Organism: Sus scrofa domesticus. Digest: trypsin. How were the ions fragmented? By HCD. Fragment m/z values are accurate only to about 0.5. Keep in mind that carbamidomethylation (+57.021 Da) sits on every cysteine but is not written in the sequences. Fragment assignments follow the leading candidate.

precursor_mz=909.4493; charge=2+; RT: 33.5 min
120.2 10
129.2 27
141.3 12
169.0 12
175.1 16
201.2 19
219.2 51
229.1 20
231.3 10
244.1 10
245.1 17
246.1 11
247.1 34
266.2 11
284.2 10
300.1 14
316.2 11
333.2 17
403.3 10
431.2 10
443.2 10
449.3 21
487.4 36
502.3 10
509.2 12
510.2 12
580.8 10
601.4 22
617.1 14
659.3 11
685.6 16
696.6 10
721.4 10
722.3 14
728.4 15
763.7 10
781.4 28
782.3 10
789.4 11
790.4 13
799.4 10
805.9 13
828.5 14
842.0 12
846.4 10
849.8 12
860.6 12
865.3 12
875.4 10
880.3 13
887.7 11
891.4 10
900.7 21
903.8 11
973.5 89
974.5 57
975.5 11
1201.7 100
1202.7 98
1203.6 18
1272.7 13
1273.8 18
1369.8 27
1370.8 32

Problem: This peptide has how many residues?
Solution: Number of residues: 18.

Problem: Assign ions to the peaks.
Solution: y1 = 175.1, y3 = 333.2, y8 = 789.4, y10 = 973.5, y10++ = 487.4, y12 = 1201.7, y12++ = 601.4, y13 = 1272.7, y14 = 1369.8, y14++ = 685.6, b2 = 247.1, b4 = 449.3, b4-H2O = 431.2, a2 = 219.2, b2-H2O or y2-NH3 = 229.1, b3-H2O or y3-NH3 = 316.2, parent-H2O++ = 900.7, y10 iso1 = 974.5

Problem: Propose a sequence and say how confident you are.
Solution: FVSDPAPMPSSQAAVSAR (high)

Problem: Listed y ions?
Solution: y1, y3, y8, y10, y12, y13 and y14.